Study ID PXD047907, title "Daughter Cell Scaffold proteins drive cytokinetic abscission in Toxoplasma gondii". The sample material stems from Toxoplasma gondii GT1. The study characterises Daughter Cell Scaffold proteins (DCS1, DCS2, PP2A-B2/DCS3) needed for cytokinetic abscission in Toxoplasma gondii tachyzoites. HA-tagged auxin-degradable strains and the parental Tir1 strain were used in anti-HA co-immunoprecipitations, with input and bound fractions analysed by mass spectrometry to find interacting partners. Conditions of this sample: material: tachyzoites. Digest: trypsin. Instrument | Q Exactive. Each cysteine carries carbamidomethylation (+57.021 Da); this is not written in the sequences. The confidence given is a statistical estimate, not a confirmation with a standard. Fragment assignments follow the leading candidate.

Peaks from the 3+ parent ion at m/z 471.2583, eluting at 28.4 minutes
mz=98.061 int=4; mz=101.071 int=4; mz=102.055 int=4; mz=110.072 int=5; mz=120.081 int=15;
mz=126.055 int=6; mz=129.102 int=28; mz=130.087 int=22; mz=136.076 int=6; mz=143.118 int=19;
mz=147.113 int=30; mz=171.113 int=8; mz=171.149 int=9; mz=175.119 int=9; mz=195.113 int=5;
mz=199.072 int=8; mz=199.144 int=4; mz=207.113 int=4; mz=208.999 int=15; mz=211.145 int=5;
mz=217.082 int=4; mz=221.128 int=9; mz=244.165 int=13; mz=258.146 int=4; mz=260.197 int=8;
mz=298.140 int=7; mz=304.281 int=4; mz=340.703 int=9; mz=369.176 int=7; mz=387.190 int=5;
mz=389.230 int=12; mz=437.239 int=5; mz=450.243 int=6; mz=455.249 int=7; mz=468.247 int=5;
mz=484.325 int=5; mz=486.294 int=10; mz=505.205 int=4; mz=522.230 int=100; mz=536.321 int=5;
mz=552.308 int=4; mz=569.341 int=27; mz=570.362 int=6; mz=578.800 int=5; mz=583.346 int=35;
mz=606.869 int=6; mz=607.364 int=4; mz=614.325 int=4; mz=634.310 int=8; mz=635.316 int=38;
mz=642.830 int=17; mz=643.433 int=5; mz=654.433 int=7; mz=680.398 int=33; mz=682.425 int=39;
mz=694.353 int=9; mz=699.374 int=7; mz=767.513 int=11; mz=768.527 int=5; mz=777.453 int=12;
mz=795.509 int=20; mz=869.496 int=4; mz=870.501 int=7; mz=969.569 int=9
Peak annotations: 102.055 (imm. E), 129.102 (y1-H2O), 130.087 (y1-NH3), 136.076 (imm. Y), 147.113 (y1), 195.113 (internal-PP), 211.145 (internal-IP), 258.146 (y2-H2O), 340.703 (y6 2+), 389.230 (y7 2+), 437.239 (internal-PPLE), 486.294 (y4), 505.205 (b4-NH3), 522.230 (b4), 583.346 (y5), 635.316 (b5), 680.398 (y6), 777.453 (y7)
Putative IDs:
#1 RSYDIPPPPLEK	0.99
Mods: none | Molecular formula: C65H102N16O19 | Calculated mass: 1410.7507 Da | Protein match: Phosphoglycerate mutase (TGGT1_297060, S7UKZ1) | Residues: 206-217 | Protein's organism: Toxoplasma gondii